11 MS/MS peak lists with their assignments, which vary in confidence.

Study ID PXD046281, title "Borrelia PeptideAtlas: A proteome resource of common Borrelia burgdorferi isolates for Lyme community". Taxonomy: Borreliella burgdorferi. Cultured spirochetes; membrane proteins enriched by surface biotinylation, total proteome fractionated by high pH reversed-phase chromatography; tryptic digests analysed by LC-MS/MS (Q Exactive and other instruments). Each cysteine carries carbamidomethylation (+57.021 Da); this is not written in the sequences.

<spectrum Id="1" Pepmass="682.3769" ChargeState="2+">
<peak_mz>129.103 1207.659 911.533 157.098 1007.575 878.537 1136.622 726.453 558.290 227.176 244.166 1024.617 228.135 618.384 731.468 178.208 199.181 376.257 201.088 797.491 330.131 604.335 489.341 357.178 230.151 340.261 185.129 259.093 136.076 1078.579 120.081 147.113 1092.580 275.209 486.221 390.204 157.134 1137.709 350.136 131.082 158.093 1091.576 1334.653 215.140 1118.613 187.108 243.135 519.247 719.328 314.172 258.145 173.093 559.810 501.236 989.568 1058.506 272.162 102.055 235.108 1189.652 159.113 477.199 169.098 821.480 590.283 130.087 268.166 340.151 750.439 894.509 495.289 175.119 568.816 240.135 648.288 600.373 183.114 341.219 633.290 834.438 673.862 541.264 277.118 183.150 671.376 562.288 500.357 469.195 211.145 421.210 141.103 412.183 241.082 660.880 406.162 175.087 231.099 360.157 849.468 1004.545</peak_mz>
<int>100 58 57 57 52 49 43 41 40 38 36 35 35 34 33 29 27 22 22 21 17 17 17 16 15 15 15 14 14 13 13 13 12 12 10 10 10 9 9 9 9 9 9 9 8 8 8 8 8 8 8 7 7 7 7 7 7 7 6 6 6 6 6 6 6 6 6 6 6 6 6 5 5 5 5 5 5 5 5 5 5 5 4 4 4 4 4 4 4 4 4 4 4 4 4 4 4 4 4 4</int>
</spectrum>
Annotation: {"imm(E)": 102.055, "imm(F)": 120.081, "y1-H2O+": 129.103, "y1-NH3+": 130.087, "y1+": 147.113, "y2+": 275.209, "int(AEE)": 330.131, "y3+": 376.257, "int(EFI)": 390.204, "int(EEF)": 406.162, "int(AEEF)": 477.199, "y4+": 489.341, "y8-H2O++": 495.289, "int(EEFI)": 519.247, "y9-H2O++": 559.810, "y9++": 568.816, "y5-H2O+": 600.373, "y10++": 604.335, "y5+": 618.384, "y6+": 731.468, "y7+": 878.537, "y8-H2O+": 989.568, "y8+": 1007.575, "y9-H2O+": 1118.613, "y9+": 1136.622, "y10-H2O+": 1189.652, "y10+": 1207.659}
Candidate: [Acetyl]-IAEEFIEITKK at M+1 (strong)

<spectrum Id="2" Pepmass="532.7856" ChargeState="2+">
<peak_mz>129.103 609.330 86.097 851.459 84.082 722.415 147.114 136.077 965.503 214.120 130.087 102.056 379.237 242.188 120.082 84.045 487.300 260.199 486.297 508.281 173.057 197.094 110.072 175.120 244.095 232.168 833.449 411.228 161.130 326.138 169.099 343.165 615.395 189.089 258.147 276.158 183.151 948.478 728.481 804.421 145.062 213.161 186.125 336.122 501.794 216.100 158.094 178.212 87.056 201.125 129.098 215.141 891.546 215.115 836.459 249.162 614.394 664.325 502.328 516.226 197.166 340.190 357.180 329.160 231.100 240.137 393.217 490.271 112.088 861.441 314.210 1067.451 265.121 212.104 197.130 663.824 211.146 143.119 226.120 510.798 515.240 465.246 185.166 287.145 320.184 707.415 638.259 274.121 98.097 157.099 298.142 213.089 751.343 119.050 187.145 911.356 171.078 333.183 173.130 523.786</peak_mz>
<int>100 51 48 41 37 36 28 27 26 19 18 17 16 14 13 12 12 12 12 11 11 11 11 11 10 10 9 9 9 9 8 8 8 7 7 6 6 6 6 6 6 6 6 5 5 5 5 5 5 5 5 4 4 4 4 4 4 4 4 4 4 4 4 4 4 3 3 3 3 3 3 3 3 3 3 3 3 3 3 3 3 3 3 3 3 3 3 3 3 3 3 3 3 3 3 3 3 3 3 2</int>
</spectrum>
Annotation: {"imm(K-NH3)": 84.082, "imm(L/I)": 86.097, "imm(N)": 87.056, "imm(F)": 120.082, "y1-H2O+": 129.103, "y1-NH3+": 130.087, "y1+": 147.114, "a2+": 201.125, "b3-NH3+": 326.138, "b3+": 343.165, "y4-H2O+": 490.271, "y4+": 508.281, "prec-H2O++": 523.786, "y5+": 609.330, "y6+": 722.415, "y7+": 836.459}
Candidate: N[Deamidated]LNITDFVK (very strong)

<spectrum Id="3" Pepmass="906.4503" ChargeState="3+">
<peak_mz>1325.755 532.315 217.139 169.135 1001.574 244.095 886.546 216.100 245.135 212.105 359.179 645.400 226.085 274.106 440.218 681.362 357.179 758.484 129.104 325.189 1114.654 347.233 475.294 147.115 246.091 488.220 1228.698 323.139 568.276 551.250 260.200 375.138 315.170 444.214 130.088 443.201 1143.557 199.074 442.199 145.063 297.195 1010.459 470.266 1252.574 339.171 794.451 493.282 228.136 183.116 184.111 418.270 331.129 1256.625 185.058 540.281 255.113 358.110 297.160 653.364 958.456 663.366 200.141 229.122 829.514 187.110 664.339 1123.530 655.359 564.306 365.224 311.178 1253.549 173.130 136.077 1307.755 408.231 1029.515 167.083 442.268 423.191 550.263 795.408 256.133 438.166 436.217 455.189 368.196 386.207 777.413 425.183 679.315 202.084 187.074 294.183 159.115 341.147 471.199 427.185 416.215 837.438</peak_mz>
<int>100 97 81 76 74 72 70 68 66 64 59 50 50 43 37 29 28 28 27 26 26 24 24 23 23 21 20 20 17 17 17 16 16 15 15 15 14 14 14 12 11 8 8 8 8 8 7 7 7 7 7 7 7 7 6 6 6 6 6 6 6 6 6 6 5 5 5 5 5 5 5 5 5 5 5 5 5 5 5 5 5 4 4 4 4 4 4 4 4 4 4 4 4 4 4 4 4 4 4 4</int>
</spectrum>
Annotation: none made
Candidate: none found

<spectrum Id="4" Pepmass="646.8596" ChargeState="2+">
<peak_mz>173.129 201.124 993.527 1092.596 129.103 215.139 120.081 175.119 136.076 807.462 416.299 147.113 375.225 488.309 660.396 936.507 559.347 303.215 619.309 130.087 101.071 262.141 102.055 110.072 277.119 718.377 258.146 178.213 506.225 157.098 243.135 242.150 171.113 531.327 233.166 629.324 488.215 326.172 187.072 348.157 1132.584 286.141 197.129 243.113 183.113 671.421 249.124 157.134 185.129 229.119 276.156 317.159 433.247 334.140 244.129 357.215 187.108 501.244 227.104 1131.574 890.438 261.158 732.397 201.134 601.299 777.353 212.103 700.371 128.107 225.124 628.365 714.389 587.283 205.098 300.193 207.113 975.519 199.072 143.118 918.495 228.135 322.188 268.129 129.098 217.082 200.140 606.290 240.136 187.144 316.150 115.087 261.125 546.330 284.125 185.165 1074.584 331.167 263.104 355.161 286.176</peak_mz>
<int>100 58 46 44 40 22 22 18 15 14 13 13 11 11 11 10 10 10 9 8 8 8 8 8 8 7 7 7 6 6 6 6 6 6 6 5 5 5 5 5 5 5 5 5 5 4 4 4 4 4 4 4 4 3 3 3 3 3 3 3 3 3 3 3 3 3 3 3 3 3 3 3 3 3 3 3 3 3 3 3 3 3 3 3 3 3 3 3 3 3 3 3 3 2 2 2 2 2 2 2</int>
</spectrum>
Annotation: none made
Candidate: not identified

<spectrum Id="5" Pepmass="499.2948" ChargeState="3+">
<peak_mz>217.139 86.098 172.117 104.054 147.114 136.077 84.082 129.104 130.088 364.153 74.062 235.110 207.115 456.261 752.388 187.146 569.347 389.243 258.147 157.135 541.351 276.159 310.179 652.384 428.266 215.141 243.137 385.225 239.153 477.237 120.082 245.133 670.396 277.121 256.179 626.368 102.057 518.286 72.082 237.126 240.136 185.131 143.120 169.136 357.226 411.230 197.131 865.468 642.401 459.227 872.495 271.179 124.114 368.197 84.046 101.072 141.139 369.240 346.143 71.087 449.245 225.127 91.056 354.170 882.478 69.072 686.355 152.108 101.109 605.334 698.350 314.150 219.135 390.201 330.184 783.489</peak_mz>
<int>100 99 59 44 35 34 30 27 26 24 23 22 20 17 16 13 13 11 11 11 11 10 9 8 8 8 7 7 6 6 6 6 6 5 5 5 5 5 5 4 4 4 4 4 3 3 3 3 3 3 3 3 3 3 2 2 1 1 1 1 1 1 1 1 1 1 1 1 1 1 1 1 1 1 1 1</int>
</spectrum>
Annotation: {"y1++": 74.062, "imm(E-H2O)": 84.046, "imm(K-NH3)": 84.082, "imm(L/I)": 86.098, "imm(K)": 101.109, "imm(E)": 102.057, "imm(F)": 120.082, "y1-H2O+": 129.104, "y1-NH3+": 130.088, "a1+": 143.120, "y1+": 147.114, "b2-H2O+": 240.136, "b2+": 258.147, "y2+": 276.159, "y3+": 389.243}
Candidate: [Acetyl]-KSIFLSFKNIEK (very strong)

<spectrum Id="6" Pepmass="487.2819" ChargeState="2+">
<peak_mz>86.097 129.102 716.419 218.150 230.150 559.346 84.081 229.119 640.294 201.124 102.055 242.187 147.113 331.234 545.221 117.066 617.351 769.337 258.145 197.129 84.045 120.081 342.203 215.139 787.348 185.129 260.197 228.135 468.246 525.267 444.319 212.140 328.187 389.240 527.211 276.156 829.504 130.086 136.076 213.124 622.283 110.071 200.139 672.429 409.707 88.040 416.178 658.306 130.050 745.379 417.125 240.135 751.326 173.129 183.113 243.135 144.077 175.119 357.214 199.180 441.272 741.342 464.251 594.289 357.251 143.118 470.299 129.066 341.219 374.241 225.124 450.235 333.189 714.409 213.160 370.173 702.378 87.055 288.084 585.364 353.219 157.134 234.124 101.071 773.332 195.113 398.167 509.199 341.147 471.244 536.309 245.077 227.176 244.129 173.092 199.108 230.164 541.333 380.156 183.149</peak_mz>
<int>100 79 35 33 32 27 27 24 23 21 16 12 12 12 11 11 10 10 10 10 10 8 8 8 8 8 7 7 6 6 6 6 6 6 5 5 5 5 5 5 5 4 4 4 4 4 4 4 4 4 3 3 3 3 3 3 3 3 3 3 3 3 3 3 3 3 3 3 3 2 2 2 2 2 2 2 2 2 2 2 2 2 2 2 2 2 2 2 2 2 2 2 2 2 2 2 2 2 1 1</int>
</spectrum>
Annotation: {"imm(E-H2O)": 84.045, "imm(K-NH3)": 84.081, "imm(L/I)": 86.097, "imm(E)": 102.055, "y1-H2O+": 129.102, "y1-NH3+": 130.086, "y1+": 147.113, "a2+": 230.150, "b2-H2O+": 240.135, "y2-H2O+": 242.187, "b2+": 258.145, "y2+": 260.197, "int(VN[Deamidated]I)": 328.187, "b3+": 357.214, "y3+": 389.240, "int(N[Deamidated]IEL)": 471.244, "y5+": 617.351, "y6+": 716.419}
Candidate: KEVN[Deamidated]IELK (very strong)

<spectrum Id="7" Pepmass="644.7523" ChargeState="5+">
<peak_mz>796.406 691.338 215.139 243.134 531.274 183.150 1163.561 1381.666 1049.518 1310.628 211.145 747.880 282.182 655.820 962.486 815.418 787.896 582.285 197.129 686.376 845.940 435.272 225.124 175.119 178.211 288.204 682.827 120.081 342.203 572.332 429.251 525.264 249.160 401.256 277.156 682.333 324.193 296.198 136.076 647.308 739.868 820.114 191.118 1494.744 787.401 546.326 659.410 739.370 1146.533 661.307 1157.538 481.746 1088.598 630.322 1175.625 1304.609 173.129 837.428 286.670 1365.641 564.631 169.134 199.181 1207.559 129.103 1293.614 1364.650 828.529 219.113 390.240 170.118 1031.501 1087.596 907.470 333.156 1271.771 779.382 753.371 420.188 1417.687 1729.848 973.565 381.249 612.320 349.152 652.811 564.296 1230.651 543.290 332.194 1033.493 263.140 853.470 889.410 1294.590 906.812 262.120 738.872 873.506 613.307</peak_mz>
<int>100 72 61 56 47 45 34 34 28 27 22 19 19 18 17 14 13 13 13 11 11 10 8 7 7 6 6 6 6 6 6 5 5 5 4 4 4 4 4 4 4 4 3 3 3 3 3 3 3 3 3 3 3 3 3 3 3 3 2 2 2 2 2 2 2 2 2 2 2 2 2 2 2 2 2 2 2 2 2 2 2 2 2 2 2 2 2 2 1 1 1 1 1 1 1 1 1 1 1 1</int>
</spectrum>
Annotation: {"imm(F)": 120.081, "imm(Y)": 136.076, "int(VP-CO)": 169.134, "y1+": 175.119, "int(PI-CO)": 183.150, "int(AF-CO)": 191.118, "int(VP)": 197.129, "int(PI)": 211.145, "int(EI-CO)": 215.139, "int(AF)": 219.113, "int(EI-H2O)": 225.124, "int(EI)": 243.134, "int(FN)": 262.120, "int(PIA)": 282.182, "y4++": 286.670, "y2+": 288.204, "int(EIV-H2O)": 324.193, "int(IAF)": 332.194, "int(AFN)": 333.156, "int(EIV)": 342.203, "int(FNS)": 349.152, "int(VPIA)": 381.249, "int(AFNS)": 420.188, "int(PIAF)": 429.251, "y3+": 435.272, "y7++": 481.746, "y8++": 525.264, "y13+++": 531.274, "int(PIAFN)": 543.290, "y14+++": 564.296, "y14+++ iso1": 564.631, "y4+": 572.332, "y9++": 582.285, "int(PIAFNS)": 630.322, "y10-NH3++": 647.308, "y10++": 655.820, "y11-H2O++": 682.333, "y11-NH3++": 682.827, "y5+": 686.376, "y11++": 691.338, "y12-H2O++": 738.872, "y12-NH3++": 739.370, "y12-NH3++ iso1": 739.868, "y12++": 747.880, "y13-H2O++": 787.401, "y13-NH3++": 787.896, "y13++": 796.406, "y6+": 815.418, "y14-NH3++": 837.428, "y14++": 845.940, "y7+": 962.486, "y8-H2O+": 1031.501, "y8+": 1049.518, "y9-NH3+": 1146.533, "y9+": 1163.561, "y10-NH3+": 1293.614, "y10+": 1310.628, "y11-NH3+": 1364.650, "y11-NH3+ iso1": 1365.641, "y11+": 1381.666, "y12+": 1494.744}
Candidate: [Acetyl]-EYAKALISIVREIVPIAFNSFENHFLR at M+1 (very strong)

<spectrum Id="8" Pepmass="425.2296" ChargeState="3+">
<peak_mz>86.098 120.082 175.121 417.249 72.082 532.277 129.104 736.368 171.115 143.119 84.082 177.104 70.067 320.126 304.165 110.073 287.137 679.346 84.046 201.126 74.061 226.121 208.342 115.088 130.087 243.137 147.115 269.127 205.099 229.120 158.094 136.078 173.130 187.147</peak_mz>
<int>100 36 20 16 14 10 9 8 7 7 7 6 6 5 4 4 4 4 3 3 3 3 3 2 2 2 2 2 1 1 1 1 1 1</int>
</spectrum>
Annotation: none made
Candidate: no reliable match

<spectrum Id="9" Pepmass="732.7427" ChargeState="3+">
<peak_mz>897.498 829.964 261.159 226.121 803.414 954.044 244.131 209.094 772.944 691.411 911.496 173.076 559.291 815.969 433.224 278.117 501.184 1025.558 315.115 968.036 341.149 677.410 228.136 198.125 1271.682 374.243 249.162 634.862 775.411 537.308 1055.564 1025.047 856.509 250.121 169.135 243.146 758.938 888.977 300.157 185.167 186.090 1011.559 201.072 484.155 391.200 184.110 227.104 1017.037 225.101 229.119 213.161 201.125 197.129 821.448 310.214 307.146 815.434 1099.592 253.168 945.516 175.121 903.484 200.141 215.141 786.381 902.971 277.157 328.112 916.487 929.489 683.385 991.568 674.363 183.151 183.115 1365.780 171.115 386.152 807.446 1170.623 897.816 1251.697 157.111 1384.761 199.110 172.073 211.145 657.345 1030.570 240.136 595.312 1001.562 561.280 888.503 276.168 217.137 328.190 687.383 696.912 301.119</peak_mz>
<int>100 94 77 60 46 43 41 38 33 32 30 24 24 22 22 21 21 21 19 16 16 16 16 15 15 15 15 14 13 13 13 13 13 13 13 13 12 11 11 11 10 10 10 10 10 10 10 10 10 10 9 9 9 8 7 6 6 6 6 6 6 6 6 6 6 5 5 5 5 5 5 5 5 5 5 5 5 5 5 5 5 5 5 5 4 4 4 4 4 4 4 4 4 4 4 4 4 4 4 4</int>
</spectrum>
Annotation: none made
Candidate: no reliable match

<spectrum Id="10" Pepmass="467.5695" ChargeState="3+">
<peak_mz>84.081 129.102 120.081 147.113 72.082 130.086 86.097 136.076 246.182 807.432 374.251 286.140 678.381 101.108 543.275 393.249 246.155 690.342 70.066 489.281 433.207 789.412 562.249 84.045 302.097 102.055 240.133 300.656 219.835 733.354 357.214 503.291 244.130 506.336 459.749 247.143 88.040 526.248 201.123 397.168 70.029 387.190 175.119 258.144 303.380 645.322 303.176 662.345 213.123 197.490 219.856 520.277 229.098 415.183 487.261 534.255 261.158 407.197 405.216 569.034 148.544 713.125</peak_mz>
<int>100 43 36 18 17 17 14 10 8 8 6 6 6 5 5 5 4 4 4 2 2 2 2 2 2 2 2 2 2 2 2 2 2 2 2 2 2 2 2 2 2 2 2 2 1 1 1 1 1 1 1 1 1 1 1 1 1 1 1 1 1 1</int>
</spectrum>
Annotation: {"imm(V)": 72.082, "imm(K-NH3)": 84.081, "imm(L/I)": 86.097, "imm(K)": 101.108, "y1-H2O+": 129.102, "y1-NH3+": 130.086, "imm(Y)": 136.076, "y1+": 147.113, "b2+": 201.123, "y2+": 246.182, "b4+": 357.214, "b6-NH3+": 526.248, "b6+": 543.275, "y4+": 645.322}
Candidate: SLVGN[Deamidated]AGGVY[Phospho]RVK (very strong)

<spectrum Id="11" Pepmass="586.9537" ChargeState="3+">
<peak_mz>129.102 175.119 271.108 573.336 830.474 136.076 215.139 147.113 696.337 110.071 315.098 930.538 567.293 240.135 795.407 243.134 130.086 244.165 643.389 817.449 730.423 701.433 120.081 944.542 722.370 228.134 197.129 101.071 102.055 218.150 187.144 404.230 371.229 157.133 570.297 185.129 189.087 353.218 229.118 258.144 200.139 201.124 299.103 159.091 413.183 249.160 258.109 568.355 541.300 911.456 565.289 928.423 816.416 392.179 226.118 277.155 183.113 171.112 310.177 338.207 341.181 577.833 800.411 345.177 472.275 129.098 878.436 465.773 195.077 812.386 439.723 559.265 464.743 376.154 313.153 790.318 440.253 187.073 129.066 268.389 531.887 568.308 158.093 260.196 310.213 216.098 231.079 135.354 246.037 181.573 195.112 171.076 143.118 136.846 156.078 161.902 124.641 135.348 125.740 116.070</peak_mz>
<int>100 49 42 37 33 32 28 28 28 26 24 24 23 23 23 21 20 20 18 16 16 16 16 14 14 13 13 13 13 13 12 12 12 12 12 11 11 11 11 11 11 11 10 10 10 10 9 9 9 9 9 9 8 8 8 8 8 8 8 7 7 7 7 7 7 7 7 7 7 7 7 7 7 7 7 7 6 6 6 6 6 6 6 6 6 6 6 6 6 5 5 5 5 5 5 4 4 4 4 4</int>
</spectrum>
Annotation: {"imm(Q)": 101.071, "a1+": 102.055, "y1-H2O+": 129.102, "y1-NH3+": 130.086, "imm(Y)": 136.076, "y1+": 147.113, "imm(W)": 159.091, "y2-H2O+": 200.139, "y2-NH3+": 201.124, "y2+": 218.150, "b2-H2O+": 240.135, "b2+": 258.144, "b3-H2O+": 353.218, "b3+": 371.229, "int(M[Oxidation]VE)": 376.154, "int(VEY)": 392.179, "y3+": 404.230, "b4+": 472.275, "b5-H2O+": 541.300, "prec-CH4SO+++": 565.289, "y4+": 567.293, "y5+": 696.337, "y6+": 795.407, "b7+": 816.416, "y7-CH4SO+": 878.436}
Candidate: EKLTSEQM[Oxidation]VEYWAK at M+1 (very strong)